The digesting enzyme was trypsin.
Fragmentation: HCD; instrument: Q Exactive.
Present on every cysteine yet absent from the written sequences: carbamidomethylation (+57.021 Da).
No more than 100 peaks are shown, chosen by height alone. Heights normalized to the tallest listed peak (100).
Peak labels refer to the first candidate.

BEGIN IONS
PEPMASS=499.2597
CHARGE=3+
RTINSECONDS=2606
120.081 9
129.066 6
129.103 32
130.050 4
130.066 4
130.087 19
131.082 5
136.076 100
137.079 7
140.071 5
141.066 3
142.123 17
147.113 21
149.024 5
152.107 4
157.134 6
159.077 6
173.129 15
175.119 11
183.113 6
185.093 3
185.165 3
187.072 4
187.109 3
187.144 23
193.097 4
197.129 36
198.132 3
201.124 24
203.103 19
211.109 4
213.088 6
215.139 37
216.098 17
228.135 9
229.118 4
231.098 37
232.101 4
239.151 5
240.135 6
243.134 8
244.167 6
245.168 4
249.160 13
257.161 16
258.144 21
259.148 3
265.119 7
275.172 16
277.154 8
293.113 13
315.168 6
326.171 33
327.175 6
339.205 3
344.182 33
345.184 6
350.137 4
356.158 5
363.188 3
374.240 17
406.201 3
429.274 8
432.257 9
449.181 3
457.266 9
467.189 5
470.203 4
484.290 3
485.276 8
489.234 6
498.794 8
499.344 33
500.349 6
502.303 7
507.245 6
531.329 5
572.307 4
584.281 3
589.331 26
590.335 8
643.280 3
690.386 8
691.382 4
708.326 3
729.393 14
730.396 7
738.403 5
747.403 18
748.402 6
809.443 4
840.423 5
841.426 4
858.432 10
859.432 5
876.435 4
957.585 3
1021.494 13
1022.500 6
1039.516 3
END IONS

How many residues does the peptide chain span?
13 residues long.

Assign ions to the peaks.
y1-H2O at 129.103; y1-NH3 at 130.087; int. GT-CO at 131.082; imm. Y at 136.076; imm. Y 13C at 137.079; int. GT-H2O at 141.066; y1 at 147.113; int. GT at 159.077; int. EG at 187.072; a2 at 187.144; b2-H2O at 197.129; b2-H2O 13C at 198.132; int. TE-CO at 203.103; int. TE-H2O at 213.088; b2 at 215.139; int. SQ at 216.098; int. QV at 228.135; int. TE at 231.098; int. TE 13C at 232.101; int. EI at 243.134; int. IY-CO at 249.160; y2-H2O at 257.161; y2-NH3 at 258.144; y2-NH3 13C at 259.148; int. YE-CO at 265.119; y2 at 275.172; int. IY at 277.154; int. YE at 293.113; int. SQV at 315.168; b3-H2O at 326.171; b3-H2O 13C at 327.175; b3 at 344.182; b3 13C at 345.184; int. YEG at 350.137; y3 at 374.240; a4 at 429.274; b4 at 457.266; y4-H2O at 484.290; y4-NH3 at 485.276; y4 at 502.303; int. TEIY at 507.245; y5-NH3 at 572.307; y5 at 589.331; y5 13C at 590.335; y6 at 690.386; y7-H2O at 729.393; y7-H2O 13C at 730.396; y7 at 747.403; y7 13C at 748.402; y8-H2O at 858.432; y8-H2O 13C at 859.432; y8 at 876.435; y9-H2O at 1021.494; y9-H2O 13C at 1022.500; y9 at 1039.516

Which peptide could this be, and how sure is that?
ITEIYEGTSQVQK
Reliability: confident